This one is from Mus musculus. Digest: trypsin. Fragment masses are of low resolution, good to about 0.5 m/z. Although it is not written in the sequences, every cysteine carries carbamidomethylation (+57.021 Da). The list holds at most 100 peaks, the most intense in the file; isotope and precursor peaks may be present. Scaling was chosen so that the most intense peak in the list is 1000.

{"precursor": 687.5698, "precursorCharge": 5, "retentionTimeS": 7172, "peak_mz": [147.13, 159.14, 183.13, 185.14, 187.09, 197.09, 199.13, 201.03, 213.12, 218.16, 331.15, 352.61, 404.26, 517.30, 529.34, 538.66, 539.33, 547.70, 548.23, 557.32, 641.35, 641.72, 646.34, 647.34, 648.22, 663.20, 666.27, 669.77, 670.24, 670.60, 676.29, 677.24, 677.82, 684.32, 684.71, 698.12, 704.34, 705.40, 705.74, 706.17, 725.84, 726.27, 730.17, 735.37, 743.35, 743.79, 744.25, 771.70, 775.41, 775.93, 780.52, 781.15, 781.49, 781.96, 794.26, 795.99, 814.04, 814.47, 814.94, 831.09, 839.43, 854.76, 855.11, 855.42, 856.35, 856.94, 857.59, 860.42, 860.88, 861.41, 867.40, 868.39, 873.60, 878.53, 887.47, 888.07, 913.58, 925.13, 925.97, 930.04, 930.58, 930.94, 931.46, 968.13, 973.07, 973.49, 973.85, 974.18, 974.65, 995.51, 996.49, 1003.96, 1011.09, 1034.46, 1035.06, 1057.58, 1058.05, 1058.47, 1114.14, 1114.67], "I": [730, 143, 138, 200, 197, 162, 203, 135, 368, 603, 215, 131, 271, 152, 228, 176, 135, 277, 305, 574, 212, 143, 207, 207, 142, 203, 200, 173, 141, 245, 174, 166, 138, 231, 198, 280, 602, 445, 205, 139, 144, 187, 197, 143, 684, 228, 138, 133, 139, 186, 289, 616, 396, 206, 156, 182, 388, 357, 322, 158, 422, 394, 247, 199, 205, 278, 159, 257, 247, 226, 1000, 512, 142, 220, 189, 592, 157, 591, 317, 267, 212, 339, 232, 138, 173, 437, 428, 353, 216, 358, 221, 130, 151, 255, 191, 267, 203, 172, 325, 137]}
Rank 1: SSRPEFYKVILGAHEEYIRGLDVQEISVAK
Assignment confidence: very strong, 99%
Mods: none | Calculated monoisotopic mass: 3432.8042 Da | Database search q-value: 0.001 | Precursor neutral mass: 3432.813 Da
Fragment assignments:
- 147.13: y1
- 218.16: y2
- 331.15: b3
- 404.26: y4
- 517.30: y5
- 557.32: b5
- 646.34: y6
- 684.32: p-H2O^5
- 704.34: b6
- 743.35: y20^3
- 781.15: y21^3
- 814.04: y22^3
- 854.76: b22^3
- 860.42: y15^2
- 867.40: b7
- 868.39: b7 13C
- 873.60: y8
- 925.13: y16^2
- 973.49: b25^3
- 995.51: b8
- 996.49: b8 13C
- 1003.96: b17^2
- 1057.58: y19^2
- 1114.14: y20^2